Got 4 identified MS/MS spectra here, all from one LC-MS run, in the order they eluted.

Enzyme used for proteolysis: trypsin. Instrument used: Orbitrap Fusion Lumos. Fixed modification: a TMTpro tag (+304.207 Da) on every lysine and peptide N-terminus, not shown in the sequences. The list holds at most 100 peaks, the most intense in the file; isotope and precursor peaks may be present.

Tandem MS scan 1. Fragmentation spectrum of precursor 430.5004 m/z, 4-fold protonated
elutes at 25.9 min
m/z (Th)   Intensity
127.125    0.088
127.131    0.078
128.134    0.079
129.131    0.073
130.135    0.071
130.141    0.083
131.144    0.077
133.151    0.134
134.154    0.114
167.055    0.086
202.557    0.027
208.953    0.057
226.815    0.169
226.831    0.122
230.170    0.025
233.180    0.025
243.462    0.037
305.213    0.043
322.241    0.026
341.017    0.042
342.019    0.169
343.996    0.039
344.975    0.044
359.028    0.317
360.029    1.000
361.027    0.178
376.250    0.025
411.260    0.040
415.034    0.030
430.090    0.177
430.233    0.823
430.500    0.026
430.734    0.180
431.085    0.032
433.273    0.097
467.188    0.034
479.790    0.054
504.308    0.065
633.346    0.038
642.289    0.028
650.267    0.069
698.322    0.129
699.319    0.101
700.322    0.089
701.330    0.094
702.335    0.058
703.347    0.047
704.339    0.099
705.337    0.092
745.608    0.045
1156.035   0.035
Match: QAEQHDVKR
How sure: 90%
Matched intensity: 20%
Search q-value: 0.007
Peak labels:
127.125	reporter
127.131	reporter
128.134	reporter
129.131	reporter
130.135	reporter
130.141	reporter
131.144	reporter
133.151	reporter
134.154	reporter
305.213	whole tag
411.260	y4 2+
430.500	precursor 4+
433.273	b1
479.790	y5 2+
504.308	b2
633.346	b3

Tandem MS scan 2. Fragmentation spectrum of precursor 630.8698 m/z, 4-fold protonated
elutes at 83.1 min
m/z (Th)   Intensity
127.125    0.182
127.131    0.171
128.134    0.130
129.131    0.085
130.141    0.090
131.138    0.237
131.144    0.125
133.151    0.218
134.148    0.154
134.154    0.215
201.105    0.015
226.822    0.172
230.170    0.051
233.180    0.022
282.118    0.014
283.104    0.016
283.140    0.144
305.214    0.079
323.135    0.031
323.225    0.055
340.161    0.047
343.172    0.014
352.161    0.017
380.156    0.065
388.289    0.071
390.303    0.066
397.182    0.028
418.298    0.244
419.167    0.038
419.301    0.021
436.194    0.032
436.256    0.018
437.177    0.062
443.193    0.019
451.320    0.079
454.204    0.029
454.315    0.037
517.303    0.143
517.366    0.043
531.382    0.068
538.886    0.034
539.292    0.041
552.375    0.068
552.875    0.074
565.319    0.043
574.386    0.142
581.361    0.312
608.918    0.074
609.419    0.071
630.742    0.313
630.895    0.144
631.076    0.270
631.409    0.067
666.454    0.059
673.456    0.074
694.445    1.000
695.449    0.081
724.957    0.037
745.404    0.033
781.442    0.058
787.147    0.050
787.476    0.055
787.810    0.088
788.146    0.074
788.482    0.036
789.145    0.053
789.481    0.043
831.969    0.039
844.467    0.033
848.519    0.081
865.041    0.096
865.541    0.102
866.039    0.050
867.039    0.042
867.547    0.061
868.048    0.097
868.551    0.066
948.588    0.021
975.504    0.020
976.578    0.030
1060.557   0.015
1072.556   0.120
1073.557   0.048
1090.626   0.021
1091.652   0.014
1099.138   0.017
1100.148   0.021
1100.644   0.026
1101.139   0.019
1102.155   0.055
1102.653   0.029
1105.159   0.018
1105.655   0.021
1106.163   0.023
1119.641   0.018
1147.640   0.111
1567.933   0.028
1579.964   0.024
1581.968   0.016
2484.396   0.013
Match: IVGVGQTGKPMVDVIGWR
How sure: 99%
Matched intensity: 33%
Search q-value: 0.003
Peak labels:
127.125	reporter
127.131	reporter
128.134	reporter
129.131	reporter
130.141	reporter
131.138	reporter
131.144	reporter
133.151	reporter
134.148	reporter
134.154	reporter
305.214	whole tag
390.303	a1
418.298	b1
419.301	b1 isotope
517.366	b2
574.386	b3
673.456	b4
724.957	b9 2+
745.404	y6
781.442	y11 2+
831.969	y12 2+
844.467	y7
975.504	y8
1072.556	y9
1073.557	y9 isotope

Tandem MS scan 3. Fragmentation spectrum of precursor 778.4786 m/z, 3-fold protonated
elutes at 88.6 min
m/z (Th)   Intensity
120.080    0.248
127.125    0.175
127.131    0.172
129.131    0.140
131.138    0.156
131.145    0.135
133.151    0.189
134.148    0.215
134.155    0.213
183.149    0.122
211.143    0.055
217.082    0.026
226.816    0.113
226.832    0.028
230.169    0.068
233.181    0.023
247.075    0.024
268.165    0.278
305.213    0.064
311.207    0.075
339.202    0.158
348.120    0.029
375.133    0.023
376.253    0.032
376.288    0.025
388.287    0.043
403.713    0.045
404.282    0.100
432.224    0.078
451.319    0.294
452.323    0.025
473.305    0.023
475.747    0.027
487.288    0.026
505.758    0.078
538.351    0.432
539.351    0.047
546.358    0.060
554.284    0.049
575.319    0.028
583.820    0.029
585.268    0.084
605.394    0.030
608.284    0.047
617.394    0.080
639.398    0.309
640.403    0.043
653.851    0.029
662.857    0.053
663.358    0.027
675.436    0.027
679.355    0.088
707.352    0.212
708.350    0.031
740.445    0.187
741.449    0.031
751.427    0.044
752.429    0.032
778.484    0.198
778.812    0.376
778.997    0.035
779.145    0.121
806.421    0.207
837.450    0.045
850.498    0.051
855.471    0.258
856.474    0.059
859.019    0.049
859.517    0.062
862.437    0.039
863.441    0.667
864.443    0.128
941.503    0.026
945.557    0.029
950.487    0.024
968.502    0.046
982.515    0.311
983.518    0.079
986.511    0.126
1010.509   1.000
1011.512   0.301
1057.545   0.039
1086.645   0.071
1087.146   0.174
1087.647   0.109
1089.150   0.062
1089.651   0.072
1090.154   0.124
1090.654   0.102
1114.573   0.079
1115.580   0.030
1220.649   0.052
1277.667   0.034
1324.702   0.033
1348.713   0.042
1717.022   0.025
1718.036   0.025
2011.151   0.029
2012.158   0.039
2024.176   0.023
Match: AGIAPIKETLAAAIVMR
How sure: 90%
Matched intensity: 23%
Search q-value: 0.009
Peak labels:
127.125	reporter
127.131	reporter
129.131	reporter
131.138	reporter
131.145	reporter
133.151	reporter
134.148	reporter
134.155	reporter
305.213	whole tag
376.253	b1
546.358	b3
617.394	b4
778.484	precursor 3+
778.812	precursor 3+ isotope
779.145	precursor 3+ 2nd isotope
859.019	y13 2+
859.517	y13 2+ isotope
945.557	y9

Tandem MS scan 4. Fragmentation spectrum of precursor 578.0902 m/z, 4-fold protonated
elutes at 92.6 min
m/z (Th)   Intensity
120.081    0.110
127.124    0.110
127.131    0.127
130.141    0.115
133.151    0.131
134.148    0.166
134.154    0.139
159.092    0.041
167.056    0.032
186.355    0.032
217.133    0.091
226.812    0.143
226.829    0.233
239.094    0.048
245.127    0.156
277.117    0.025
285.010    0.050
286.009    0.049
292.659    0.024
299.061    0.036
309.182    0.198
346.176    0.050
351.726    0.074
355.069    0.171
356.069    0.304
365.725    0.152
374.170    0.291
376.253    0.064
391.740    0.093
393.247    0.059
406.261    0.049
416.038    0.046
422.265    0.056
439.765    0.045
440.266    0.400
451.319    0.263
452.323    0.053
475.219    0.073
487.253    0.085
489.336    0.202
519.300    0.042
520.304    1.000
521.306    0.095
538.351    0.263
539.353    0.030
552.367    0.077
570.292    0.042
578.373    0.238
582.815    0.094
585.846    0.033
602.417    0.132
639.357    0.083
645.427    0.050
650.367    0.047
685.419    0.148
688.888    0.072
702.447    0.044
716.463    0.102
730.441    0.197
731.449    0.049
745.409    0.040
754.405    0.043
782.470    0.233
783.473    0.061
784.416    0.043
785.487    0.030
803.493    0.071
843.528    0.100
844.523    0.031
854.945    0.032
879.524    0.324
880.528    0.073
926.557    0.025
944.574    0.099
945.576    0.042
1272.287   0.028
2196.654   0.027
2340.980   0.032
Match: TNPLLTPFELPPFSK
How sure: 99%
Matched intensity: 61%
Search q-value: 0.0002
Peak labels:
120.081	immonium F
127.124	reporter
127.131	reporter
130.141	reporter
133.151	reporter
134.148	reporter
134.154	reporter
217.133	internal-PF-CO
245.127	internal-PF
277.117	internal-FE
346.176	internal-TPF
374.170	internal-PFE
391.740	y4 2+
406.261	b1
440.266	y5 2+
451.319	y1
452.323	y1 isotope
475.219	internal-TPFE
487.253	internal-PFEL
520.304	b2
521.306	b2 isotope
538.351	y2
539.353	y2 isotope
685.419	y3
702.447	a4
730.441	b4
731.449	b4 isotope
782.470	y4
783.473	y4 isotope
843.528	b5
879.524	y5
880.528	y5 isotope
926.557	b6-H2O
944.574	b6
945.576	b6 isotope